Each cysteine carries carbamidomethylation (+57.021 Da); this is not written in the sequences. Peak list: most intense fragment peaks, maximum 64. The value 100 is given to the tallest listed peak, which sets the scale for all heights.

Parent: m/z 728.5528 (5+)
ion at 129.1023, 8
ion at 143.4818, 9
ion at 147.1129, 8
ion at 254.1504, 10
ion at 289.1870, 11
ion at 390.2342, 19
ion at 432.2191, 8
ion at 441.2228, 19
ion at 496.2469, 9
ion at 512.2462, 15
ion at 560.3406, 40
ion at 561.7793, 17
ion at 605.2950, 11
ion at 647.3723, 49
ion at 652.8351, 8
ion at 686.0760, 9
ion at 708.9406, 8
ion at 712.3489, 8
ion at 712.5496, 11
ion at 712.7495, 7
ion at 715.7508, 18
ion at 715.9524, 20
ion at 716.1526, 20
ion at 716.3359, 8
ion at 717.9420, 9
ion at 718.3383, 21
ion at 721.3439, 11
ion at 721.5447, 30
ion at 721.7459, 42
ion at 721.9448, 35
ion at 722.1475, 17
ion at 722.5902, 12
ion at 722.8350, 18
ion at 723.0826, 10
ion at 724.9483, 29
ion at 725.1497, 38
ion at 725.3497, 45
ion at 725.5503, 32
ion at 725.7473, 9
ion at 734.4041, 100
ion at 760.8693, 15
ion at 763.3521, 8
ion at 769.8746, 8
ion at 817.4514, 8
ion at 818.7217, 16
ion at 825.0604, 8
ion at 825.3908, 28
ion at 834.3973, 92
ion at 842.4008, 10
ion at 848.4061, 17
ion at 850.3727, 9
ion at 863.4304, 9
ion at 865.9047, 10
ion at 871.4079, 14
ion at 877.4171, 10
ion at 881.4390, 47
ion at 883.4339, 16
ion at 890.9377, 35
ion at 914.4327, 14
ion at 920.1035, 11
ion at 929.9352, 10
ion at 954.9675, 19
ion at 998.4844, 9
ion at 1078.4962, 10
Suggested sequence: GTIANDKGEHVSIESEIQSCKSTASQM[Oxidation]SSGITAAK - 0.99
Theoretical neutral mass: 3637.7200 Da
Mass error: +2.1 ppm
Matched intensity: 70%
Backbone bonds with an ion: 18 of 34
From protein: Mitotic chromosome and X-chromosome-associated protein mix-1 (mix-1, Q09591)
Neutral mass: 3637.728 Da
Residues the ladder does not order: G1-H10, I13-S15, K21-A24, G30-I31
Fragment assignments:
* 129.1023 = y1-H2O
* 147.1129 = y1
* 254.1504 = b3-H2O
* 289.1870 = y3
* 390.2342 = y4
* 432.2191 = y9-H2O^2
* 441.2228 = y9^2
* 496.2469 = y10-H2O^2
* 512.2462 = b10^2
* 560.3406 = y6
* 561.7793 = b11^2
* 605.2950 = b12^2
* 647.3723 = y7
* 652.8351 = b13-H2O^2
* 715.7508 = precursor-CH4SO^5
* 715.9524 = precursor-CH4SO^5 M+1
* 716.1526 = precursor-CH4SO^5 M+2
* 724.9483 = precursor-H2O^5
* 725.1497 = precursor-NH3^5
* 725.3497 = precursor-NH3^5 M+1
* 725.5503 = precursor-NH3^5 M+2
* 725.7473 = precursor-NH3^5 M+3
* 734.4041 = y8
* 760.8693 = b15-H2O^2
* 769.8746 = b15^2
* 825.3908 = b16-H2O^2
* 834.3973 = b16^2
* 848.4061 = b24^3
* 863.4304 = y9-H2O
* 865.9047 = y17^2
* 877.4171 = b25^3
* 881.4390 = y9
* 890.9377 = b17^2
* 920.1035 = b26^3
* 929.9352 = y18^2
* 954.9675 = b18^2
* 998.4844 = b19^2
* 1078.4962 = b20^2

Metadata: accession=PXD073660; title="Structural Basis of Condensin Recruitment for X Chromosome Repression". Source organism: Caenorhabditis elegans. Conditions of this sample: treatment: BS3 cross-linking; dose: 0.5 mM BS3; extract: in-gel trypsin digest of cross-linked bands. Digestion protease: trypsin. Spectra were acquired on Orbitrap Ascend.